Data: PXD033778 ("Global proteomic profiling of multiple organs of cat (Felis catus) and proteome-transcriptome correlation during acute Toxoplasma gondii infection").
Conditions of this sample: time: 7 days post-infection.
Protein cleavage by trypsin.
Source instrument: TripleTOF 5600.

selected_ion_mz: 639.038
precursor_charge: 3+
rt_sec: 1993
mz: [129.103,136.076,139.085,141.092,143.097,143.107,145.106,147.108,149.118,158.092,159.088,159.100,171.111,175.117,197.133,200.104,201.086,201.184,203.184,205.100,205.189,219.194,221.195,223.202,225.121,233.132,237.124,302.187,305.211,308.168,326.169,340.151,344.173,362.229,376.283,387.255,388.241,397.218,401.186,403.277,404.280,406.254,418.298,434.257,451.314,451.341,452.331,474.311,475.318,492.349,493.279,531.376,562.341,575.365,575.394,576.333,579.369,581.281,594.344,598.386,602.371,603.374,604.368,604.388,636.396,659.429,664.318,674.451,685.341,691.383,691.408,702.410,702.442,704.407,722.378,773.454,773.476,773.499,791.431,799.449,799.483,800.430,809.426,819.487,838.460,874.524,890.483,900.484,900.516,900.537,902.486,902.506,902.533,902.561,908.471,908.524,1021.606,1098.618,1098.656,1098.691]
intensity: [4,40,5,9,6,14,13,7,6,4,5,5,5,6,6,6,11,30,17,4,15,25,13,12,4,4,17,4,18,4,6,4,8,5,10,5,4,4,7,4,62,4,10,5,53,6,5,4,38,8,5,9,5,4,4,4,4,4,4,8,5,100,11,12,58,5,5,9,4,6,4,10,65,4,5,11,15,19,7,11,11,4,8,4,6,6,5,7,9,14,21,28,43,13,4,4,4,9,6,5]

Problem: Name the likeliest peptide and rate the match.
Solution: [iTRAQ8plex]-VAQVAEITYGQK[iTRAQ8plex], almost certain, 99%

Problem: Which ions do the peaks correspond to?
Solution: 136.076: imm Y; 171.111: internal-VA; 200.104: internal-AQ; 201.086: internal-AE; 305.211: intact tag; 376.283: a_1; 404.280: b_1; 451.314: y_1; 475.318: b_2; 562.341: y_2-NH3; 579.369: y_2; 603.374: b_3; 636.396: y_3; 674.451: a_4; 702.442: b_4; 773.476: b_5; 799.449: y_4; 874.524: a_6; 900.516: y_5; 902.533: b_6; 1098.656: b_8-H2O

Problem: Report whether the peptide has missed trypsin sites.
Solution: No site was missed.

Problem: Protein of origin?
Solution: Erlin (ERLIN2, A0ABI7ZYQ8), residues 227 to 238.